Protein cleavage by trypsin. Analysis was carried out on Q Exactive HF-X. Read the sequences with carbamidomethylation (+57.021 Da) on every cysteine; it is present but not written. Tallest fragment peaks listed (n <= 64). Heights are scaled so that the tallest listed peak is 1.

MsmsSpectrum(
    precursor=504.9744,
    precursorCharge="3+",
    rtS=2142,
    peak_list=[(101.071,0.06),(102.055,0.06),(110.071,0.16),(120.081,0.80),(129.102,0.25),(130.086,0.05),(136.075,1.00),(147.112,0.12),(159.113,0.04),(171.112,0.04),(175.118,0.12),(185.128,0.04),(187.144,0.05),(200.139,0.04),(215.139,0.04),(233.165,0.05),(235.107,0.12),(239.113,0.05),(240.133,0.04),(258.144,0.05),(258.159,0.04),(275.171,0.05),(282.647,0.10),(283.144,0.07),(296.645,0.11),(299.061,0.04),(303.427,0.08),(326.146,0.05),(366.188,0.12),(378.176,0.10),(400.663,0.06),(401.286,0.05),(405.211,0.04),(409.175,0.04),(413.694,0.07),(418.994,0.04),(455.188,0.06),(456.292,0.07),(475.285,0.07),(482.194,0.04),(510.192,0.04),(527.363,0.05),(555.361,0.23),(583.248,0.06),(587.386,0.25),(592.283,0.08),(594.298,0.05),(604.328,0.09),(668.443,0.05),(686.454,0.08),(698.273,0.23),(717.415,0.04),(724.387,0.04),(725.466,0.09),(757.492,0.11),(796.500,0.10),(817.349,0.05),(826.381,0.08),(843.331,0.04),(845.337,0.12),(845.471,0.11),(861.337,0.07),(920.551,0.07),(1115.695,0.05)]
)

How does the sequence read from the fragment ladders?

At charge 3+, a precursor m/z of 504.9744 gives a neutral mass of 1511.901 Da.

Reading from the C-terminal end, the y series starts at water plus a proton (19.018):
y1 147.112: +128.094 = K
y2 275.171: +128.059 = Q
y4 475.285: +200.114 = perhaps L/I + S, or T + V (order unknown)
y5 604.328: +129.043 = E
y6 717.415: +113.087 = L/I
y(n) 845.471: +128.056 = perhaps Q, or A + G (order unknown)
Remaining mass between the last y ion and MH+: 667.44 = an unresolved gap

From a start of one proton (1.007), the b ions read from the N-terminal end:
b2 258.159: +257.152 = perhaps E + K, or R + T (order unknown)
b4 456.292: +198.133 = possibly V + V
b5 555.361: +99.069 = V
b6 668.443: +113.082 = L/I
b7 725.466: +57.023 = G
b8 796.500: +71.034 = A

These steps get as far as [257.152 Da][198.133 Da]VLGALE[200.114 Da]QK, leaving the gaps open. L stands for leucine or isoleucine, which have the same mass.

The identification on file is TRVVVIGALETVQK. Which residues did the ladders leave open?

Gap 257.152 -> TR (257.149)
Gap 198.133 -> VV (198.137)
Gap 200.114 -> TV (200.116)
The whole peptide comes to 1511.904 Da, against 1511.901 measured.

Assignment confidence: very high, 99%
Matched peaks: y1-18 at 129.102, b5 at 555.361, y1 at 147.112, y8 at 845.471, b8 at 796.500, y5 at 604.328, b7 at 725.466, b4 at 456.292, y4 at 475.285, immonium Q at 101.071, immonium E at 102.055, y1-17 at 130.086, b6 at 668.443, y2-17 at 258.144, y2 at 275.171, a5 at 527.363, y6 at 717.415, b2 at 258.159